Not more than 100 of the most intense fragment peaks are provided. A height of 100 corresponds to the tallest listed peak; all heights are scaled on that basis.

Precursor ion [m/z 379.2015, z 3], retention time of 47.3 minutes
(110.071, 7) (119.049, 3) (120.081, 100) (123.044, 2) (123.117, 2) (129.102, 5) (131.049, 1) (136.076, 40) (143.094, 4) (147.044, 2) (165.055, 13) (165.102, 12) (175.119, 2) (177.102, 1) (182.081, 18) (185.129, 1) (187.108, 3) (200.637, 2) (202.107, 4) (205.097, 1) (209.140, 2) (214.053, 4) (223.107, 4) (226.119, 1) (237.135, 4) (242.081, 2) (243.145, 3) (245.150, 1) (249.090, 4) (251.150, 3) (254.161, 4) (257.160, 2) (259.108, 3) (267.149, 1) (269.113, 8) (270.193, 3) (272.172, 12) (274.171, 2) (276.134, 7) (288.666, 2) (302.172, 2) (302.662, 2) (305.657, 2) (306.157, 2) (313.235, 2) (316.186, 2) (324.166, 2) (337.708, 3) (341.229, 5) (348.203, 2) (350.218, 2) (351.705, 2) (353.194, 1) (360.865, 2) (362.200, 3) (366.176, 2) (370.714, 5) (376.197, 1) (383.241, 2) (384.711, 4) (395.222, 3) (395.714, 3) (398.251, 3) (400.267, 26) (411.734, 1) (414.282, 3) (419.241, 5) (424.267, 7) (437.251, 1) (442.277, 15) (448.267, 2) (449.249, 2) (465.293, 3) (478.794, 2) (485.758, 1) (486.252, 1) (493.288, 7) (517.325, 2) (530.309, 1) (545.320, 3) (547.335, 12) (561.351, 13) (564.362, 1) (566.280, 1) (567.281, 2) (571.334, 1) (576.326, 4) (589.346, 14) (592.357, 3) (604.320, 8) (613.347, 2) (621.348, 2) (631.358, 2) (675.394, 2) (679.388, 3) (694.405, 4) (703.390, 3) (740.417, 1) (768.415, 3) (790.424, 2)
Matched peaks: 120.081 is Imm-F | 136.076 is Imm-Y | 182.081 is y1 | 269.113 is y2 | 110.071 is Imm-H | 493.288 is NKIH internal | 276.134 is b2 | 384.711 is b6++ | 259.108 is b2-NH3 | 768.415 is b6 | 324.166 is HVS internal | 631.358 is b5 | 613.347 is b5-H2O | 350.218 is IHV internal | 306.157 is HVS-H2O internal | 485.758 is y8-H2O++ | 486.252 is y8-NH3++ | 740.417 is a6 | 437.251 is IHVS internal | 376.197 is b6-NH3++
Possible peptides: {"FQNKIHVSY": "99%"}
Modified residues: none
Chemical formula: C53H78N14O14
Monoisotopic mass: 1134.5822 Da
Precursor error: +0.4 ppm
Share of listed intensity explained: 41%
Protein: Kinectin (KTN1, Q86UP2)
Residues: 390-398
Species: Homo sapiens
Stretches of unproven order: F1-Q2, N3-I5
Probably mixed in: RLATFFPRK [z=3] - 270.193 is b2 | 341.229 is b3 | 400.267 is y3 | 442.277 is b4 | 547.335 is y4 | 589.346 is b5 | 694.405 is y5

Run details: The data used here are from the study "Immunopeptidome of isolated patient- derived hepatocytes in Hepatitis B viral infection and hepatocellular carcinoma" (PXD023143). The analysed material came from Homo sapiens. Experimental condition: extract: HLA-I bound peptides (immunoprecipitation). No protease digestion was performed before the peptides were measured. Fragmentation was carried out by HCD, with Orbitrap Fusion Lumos as the instrument.